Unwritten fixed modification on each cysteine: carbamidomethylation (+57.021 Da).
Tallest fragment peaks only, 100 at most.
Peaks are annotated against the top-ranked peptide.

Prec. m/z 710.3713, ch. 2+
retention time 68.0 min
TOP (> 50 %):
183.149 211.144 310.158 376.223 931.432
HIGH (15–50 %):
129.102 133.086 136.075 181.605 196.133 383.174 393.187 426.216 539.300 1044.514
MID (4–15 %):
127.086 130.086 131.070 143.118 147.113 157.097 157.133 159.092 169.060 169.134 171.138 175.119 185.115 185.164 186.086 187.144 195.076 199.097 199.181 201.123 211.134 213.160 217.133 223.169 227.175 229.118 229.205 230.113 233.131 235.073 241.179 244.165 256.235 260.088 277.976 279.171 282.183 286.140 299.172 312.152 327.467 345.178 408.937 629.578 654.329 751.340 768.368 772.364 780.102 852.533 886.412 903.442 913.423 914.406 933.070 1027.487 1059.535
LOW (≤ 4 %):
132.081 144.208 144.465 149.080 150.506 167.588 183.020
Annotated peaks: 136.08 immonium Y; 279.17 y_2; 376.22 y_3; 426.22 b_2; 539.30 b_3; 654.33 b_4; 751.34 b_5-NH3; 768.37 b_5; 903.44 a_6; 913.42 b_6-H2O; 914.41 b_6-NH3; 931.43 b_6; 1027.49 b_7-NH3; 1044.51 b_7
Peptide: AK[+226.0776]IDNYIPIF
Probability: 90%
PTMs: biotinylation on K2
Elemental formula: C68H102N14O17S
Calculated mass: 1418.7268 Da
Precursor error: +0.9 ppm
Bonds covered: 7 of 9
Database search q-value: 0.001
Precursor neutral mass: 1418.728 Da

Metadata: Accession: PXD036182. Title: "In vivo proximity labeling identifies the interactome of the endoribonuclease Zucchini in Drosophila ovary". The sample under study is from Drosophila melanogaster. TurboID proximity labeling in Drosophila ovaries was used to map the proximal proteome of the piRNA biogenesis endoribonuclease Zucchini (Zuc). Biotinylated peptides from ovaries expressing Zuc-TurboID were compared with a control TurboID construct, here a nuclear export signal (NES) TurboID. Sample details: material: ovary; extract: streptavidin-enriched biotinylated peptides. Digestion: trypsin. Mass spectrometer: Orbitrap Eclipse. Fragmentation method: HCD.